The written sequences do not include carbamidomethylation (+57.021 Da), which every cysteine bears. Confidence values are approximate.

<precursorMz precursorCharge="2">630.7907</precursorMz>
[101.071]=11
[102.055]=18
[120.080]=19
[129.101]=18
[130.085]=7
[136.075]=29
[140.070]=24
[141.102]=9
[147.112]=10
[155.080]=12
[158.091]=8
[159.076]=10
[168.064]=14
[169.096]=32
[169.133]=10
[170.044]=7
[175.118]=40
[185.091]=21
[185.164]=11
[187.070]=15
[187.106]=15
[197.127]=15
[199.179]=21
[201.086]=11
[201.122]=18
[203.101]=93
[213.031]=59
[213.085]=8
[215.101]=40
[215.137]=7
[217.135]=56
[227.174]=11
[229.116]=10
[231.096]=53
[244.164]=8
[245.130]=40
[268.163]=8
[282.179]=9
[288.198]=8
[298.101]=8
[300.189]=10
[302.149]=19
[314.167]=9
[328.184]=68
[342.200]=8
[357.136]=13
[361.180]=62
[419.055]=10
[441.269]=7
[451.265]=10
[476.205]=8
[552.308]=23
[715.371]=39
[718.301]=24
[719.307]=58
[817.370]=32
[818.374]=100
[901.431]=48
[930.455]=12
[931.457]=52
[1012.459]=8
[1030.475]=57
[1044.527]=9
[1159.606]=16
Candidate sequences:
#1 TEEGEYTYIR, probability 0.99
Modifications: none | Monoisotopic mass: 1259.5670 Da | Error: -0.1 ppm | Intensity explained: 29% | Bonds covered: 7 of 9 | Protein match: FACT complex subunit (DASC09_006630, A0AAV5QF15) | Observed mass: 1259.567 Da
Identified fragments:
y1 175.118
y2 288.198
y3 451.265
y4 552.308
y5 715.371
y7 901.431
y8 1030.475
b2 231.096
y1-NH3 158.091
y8-H2O 1012.459
b2-H2O 213.085
a2 203.101
Imm-E 102.055
Imm-Y 136.075

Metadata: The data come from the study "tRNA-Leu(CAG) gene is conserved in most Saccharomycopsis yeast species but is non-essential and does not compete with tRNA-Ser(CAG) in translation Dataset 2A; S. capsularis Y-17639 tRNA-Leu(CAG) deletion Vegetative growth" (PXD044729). Taxon: Saccharomycopsis capsularis. Recorded for this sample: strain: NRRL Y-17639; genotype: tRNA-Leu(CAG) deletion; material: cells; medium: YPD agar; time: 3 days vegetative growth. The protease used was trypsin. Acquired on Q Exactive. Charge deconvolution was applied to those fragments whose charge was readable.